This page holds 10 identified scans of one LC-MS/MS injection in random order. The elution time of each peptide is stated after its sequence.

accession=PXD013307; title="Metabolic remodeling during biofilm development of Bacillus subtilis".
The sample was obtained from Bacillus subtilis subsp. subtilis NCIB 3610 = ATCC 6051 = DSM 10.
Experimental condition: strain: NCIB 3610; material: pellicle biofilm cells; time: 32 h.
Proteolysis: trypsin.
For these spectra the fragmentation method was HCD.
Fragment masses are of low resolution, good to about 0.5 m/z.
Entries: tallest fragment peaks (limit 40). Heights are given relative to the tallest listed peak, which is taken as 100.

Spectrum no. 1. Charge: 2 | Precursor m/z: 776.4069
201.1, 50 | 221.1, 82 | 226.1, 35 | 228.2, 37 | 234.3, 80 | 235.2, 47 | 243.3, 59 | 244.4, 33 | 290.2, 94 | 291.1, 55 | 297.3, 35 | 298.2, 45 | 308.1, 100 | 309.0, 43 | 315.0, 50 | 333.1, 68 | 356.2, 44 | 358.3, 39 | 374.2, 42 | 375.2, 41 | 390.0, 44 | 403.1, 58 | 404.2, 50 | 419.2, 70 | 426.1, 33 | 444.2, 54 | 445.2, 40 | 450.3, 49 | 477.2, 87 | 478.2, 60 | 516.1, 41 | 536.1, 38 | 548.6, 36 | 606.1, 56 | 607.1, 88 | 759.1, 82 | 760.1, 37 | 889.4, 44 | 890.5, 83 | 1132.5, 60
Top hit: GYSINQLAVESGVSK (very high, 99%)
Marked peaks:
221.1 b(2)
234.3 y(2)
308.1 b(3)
333.1 y(3)
390.0 y(4)
403.1 b(4)-H2O
477.2 y(5)
606.1 y(6)
889.4 y(9)
RT (min): 39.5

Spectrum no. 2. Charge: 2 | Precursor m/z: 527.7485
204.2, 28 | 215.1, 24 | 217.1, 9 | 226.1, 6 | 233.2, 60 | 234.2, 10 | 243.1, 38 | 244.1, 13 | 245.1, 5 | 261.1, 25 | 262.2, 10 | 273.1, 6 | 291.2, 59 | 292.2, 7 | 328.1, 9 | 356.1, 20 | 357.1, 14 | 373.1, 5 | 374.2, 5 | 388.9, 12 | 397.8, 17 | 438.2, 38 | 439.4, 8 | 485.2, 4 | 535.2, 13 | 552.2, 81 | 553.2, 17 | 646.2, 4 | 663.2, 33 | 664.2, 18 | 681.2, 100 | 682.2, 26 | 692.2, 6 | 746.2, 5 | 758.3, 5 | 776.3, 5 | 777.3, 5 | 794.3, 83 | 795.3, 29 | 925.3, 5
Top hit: EMLENFSGK (very high, 99%)
Marked peaks:
204.2 y(2)
233.2 a(2)
243.1 b(2)-H2O
261.1 b(2)
273.1 y(3)-H2O
291.2 y(3)
356.1 b(3)-H2O
397.8 y(7)^2
438.2 y(4)
485.2 b(4)-H2O
535.2 y(5)-NH3
552.2 y(5)
553.2 y(5) iso1
681.2 y(6)
682.2 y(6) iso1
746.2 b(6)-H2O
776.3 y(7)-H2O
794.3 y(7)
795.3 y(7) iso1
925.3 y(8)
RT (min): 30.8

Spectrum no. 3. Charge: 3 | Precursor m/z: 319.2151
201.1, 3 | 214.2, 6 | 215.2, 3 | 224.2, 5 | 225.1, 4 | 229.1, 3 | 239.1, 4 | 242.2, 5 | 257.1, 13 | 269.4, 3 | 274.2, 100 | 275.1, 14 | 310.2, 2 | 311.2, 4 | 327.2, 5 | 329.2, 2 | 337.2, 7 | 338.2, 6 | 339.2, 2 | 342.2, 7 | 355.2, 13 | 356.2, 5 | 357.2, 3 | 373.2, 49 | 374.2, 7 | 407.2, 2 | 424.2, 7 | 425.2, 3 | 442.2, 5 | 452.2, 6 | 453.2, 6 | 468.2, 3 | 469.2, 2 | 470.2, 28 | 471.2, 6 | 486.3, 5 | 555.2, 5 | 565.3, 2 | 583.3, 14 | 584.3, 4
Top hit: KLIDLVVR (very high, 99%)
Marked peaks:
242.2 b(2)
257.1 y(2)-NH3
274.2 y(2)
327.2 a(3)
337.2 b(3)-H2O
355.2 b(3)
373.2 y(3)
374.2 y(3) iso1
470.2 b(4)
471.2 b(4) iso1
486.3 y(4)
583.3 b(5)
RT (min): 37.7

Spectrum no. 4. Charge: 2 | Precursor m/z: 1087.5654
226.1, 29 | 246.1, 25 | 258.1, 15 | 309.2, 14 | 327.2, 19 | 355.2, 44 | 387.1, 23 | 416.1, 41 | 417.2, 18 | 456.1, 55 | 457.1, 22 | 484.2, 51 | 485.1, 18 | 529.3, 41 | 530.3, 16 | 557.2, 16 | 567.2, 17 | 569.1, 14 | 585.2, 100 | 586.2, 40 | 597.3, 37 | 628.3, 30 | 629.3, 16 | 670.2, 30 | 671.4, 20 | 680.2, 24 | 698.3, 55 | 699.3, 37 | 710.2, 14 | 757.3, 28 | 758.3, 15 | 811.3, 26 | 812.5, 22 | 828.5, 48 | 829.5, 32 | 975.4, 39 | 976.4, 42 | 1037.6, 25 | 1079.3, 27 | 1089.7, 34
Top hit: TPQEEILC(+57.02)DLFAEVLGLAR (very high, 99%)
Marked peaks:
246.1 y(2)
309.2 b(3)-H2O
327.2 b(3)
416.1 y(4)
456.1 b(4)
457.1 b(4) iso1
529.3 y(5)
530.3 y(5) iso1
557.2 a(5)
567.2 b(5)-H2O
585.2 b(5)
586.2 b(5) iso1
628.3 y(6)
629.3 y(6) iso1
670.2 a(6)
680.2 b(6)-H2O
698.3 b(6)
757.3 y(7)
758.3 y(7) iso1
811.3 b(7)
828.5 y(8)
829.5 y(8) iso1
975.4 y(9)
RT (min): 82.0

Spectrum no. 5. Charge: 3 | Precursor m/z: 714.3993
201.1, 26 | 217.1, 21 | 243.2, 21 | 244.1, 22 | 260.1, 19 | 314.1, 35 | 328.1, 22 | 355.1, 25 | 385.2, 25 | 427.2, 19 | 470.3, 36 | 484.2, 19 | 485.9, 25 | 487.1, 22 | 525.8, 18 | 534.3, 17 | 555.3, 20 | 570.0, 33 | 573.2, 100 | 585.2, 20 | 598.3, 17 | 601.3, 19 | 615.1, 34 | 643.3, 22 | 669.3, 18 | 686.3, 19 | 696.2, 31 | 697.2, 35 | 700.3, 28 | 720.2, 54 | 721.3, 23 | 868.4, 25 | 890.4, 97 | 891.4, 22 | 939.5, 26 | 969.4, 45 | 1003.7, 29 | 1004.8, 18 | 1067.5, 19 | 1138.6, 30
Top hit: TVLFHQAAAQALGLFPTDLK (very high, 99%)
Marked peaks:
201.1 b(2)
243.2 y(2)-NH3
260.1 y(2)
314.1 b(3)
470.3 b(9)^2
534.3 b(10)^2
555.3 y(5)-H2O
570.0 b(11)^2
573.2 y(5)
598.3 b(5)
720.2 y(6)
721.3 y(6) iso1
868.4 b(8)
890.4 y(8)
891.4 y(8) iso1
939.5 b(9)
1003.7 y(9)
1004.8 y(9) iso1
1067.5 b(10)
1138.6 b(11)
RT (min): 55.7

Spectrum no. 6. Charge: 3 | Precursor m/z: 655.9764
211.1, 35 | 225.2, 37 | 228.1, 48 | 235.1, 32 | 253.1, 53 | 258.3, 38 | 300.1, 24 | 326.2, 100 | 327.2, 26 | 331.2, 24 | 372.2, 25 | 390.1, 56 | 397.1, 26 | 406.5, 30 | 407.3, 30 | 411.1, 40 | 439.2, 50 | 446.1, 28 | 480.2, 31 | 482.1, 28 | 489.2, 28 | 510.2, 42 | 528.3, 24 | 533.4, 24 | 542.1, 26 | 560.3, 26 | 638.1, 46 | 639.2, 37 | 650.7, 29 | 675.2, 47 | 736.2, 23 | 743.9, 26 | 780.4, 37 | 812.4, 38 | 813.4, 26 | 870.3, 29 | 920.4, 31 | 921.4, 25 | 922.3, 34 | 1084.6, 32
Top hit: NLDHPIDDSFHWVNEK (very high, 99%)
Marked peaks:
211.1 b(2)-NH3
228.1 b(2)
372.2 y(3)-H2O
390.1 y(3)
480.2 b(4)
489.2 y(4)
542.1 y(13)^3
675.2 y(5)
743.9 y(12)^2
812.4 y(6)
870.3 y(14)^2
920.4 b(8)
RT (min): 38.3

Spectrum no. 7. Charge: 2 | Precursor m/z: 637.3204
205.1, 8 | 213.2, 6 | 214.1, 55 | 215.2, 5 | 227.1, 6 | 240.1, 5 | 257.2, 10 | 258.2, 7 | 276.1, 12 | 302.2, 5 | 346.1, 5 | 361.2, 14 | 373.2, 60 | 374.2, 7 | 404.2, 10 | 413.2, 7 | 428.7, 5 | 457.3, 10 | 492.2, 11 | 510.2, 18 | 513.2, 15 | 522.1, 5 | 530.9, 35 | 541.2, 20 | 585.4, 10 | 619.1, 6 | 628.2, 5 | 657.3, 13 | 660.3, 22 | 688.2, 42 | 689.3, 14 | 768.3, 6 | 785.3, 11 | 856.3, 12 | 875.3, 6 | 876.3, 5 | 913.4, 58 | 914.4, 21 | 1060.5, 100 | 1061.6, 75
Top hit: NVFGAQFHPEK (very high, 99%)
Marked peaks:
214.1 b(2)
276.1 y(2)
361.2 b(3)
373.2 y(3)
374.2 y(3) iso1
428.7 y(7)^2
457.3 y(8)^2
492.2 y(4)-H2O
510.2 y(4)
530.9 y(9)^2
657.3 y(5)
768.3 y(6)-NH3
785.3 y(6)
856.3 y(7)
913.4 y(8)
914.4 y(8) iso1
1060.5 y(9)
1061.6 y(9) iso1
RT (min): 30.7

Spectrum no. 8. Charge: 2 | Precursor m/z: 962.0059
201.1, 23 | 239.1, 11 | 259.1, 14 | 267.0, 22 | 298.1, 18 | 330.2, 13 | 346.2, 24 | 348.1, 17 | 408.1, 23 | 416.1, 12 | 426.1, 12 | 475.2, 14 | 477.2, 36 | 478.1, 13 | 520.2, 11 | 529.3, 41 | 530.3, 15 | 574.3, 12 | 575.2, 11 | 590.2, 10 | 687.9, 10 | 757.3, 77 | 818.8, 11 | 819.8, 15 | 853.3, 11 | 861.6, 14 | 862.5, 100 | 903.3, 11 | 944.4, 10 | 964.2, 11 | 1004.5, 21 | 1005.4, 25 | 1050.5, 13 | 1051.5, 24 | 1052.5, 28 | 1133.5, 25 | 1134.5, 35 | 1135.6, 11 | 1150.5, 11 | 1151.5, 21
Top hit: SIPLHEIETMQDIAGLR (very high, 99%)
Marked peaks:
201.1 b(2)
298.1 b(3)
416.1 y(4)
520.2 a(5)
529.3 y(5)
757.3 y(13)^2
903.3 y(8)
1004.5 y(9)
1133.5 y(10)
1151.5 b(10)
RT (min): 50.0

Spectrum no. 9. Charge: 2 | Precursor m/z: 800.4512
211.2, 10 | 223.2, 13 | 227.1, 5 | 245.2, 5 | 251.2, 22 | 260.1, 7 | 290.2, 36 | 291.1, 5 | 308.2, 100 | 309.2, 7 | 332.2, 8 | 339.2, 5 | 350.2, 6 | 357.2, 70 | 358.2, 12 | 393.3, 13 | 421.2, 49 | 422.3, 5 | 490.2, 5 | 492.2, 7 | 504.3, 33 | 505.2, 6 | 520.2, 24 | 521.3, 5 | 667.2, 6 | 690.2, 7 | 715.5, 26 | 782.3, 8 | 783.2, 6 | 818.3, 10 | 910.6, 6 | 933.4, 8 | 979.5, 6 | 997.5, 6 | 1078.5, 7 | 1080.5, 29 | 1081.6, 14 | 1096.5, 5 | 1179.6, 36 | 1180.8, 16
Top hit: GIHLVFDQSVFPLK (very high, 99%)
Marked peaks:
260.1 y(2)
290.2 b(3)-H2O
308.2 b(3)
339.2 y(3)-H2O
357.2 y(3)
358.2 y(3) iso1
393.3 a(4)
421.2 b(4)
422.3 b(4) iso1
492.2 a(5)
504.3 y(4)
505.2 y(4) iso1
520.2 b(5)
521.3 b(5) iso1
667.2 b(6)
690.2 y(6)
715.5 y(12)^2
782.3 b(7)
818.3 y(7)
910.6 b(8)
933.4 y(8)
979.5 b(9)-H2O
997.5 b(9)
1078.5 b(10)-H2O
1080.5 y(9)
1081.6 y(9) iso1
1096.5 b(10)
1179.6 y(10)
1180.8 y(10) iso1
RT (min): 53.8

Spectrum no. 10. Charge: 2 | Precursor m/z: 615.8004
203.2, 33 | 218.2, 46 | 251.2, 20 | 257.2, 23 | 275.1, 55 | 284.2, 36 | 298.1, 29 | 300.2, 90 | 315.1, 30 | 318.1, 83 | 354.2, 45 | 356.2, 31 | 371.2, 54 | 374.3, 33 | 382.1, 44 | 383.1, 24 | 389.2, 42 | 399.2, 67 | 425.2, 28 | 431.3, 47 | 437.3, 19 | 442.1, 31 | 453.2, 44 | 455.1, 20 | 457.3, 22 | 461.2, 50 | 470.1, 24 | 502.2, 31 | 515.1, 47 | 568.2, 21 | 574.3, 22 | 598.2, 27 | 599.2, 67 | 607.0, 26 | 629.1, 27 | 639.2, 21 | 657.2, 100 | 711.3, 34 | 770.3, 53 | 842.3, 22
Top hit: SDDAMHIWKK (very high, 99%)
Marked peaks:
203.2 b(2)
257.2 y(2)-H2O
275.1 y(2)
300.2 b(3)-H2O
318.1 b(3)
356.2 y(5)^2
371.2 b(4)-H2O
389.2 b(4)
457.3 y(7)^2
461.2 y(3)
574.3 y(4)
607.0 prec-H2O^2
639.2 b(6)-H2O
657.2 b(6)
711.3 y(5)
770.3 b(7)
842.3 y(6)
RT (min): 24.7